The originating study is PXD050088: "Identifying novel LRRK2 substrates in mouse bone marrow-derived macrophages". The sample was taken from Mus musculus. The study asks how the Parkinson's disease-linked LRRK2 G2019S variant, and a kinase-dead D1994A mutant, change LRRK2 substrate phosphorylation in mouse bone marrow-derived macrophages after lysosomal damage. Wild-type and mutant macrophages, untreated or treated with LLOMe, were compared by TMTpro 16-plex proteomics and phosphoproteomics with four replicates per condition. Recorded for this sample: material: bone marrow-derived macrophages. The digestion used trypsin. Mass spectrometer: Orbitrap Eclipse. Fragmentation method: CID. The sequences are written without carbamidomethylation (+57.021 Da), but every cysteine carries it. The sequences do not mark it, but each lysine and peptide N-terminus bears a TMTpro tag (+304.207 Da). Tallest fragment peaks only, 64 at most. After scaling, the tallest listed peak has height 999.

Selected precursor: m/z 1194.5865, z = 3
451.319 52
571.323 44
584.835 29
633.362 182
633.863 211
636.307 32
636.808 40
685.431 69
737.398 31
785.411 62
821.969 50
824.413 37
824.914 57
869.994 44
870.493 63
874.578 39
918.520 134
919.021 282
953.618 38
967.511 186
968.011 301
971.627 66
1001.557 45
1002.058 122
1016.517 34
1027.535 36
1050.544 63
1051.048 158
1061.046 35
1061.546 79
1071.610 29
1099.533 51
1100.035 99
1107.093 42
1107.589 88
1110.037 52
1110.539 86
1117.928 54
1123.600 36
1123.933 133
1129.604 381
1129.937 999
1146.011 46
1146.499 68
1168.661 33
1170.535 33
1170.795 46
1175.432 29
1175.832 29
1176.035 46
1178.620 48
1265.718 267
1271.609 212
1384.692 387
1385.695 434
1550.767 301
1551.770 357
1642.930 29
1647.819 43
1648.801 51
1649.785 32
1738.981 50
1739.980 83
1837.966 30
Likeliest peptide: EVHDELEDLPS(+79.97)PPPPLS(+79.97)PPPTTSPHK
How sure: 0.90
Elemental formula: C142[13C]14H245N33[15N]4O54P2
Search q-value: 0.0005
Source protein: Gephyrin (Gphn, Q8BUV3)
Protein positions: 178-203
Organism: Mus musculus
Labelled peaks: {"y1": 451.32, "y8^2": 584.84, "y9^2": 633.36, "y9^2 M+1": 633.86, "b8^2": 636.31, "b8^2 M+1": 636.81, "y3": 685.43, "b4": 785.41, "b12-H3PO4^2": 824.41, "b12-H3PO4^2 M+1": 824.91, "y14-H3PO4^2": 869.99, "y14-H3PO4^2 M+1": 870.49, "y15-H3PO4^2": 918.52, "y15-H3PO4^2 M+1": 919.02, "y15^2": 967.51, "y15^2 M+1": 968.01, "b6": 1027.54, "y17-H3PO4^2": 1050.54, "y7": 1071.61, "y17^2": 1099.53, "y17^2 M+1": 1100.04, "y18-H3PO4^2": 1107.09, "y18-H3PO4^2 M+1": 1107.59, "b17-H3PO4^2": 1110.04, "b17-H3PO4^2 M+1": 1110.54, "y8": 1168.66, "y9": 1265.72, "b8": 1271.61, "b9": 1384.69, "b9 M+1": 1385.70, "b11-H3PO4": 1550.77, "b11-H3PO4 M+1": 1551.77, "b12-H3PO4": 1647.82, "y14-H3PO4": 1738.98, "y14-H3PO4 M+1": 1739.98}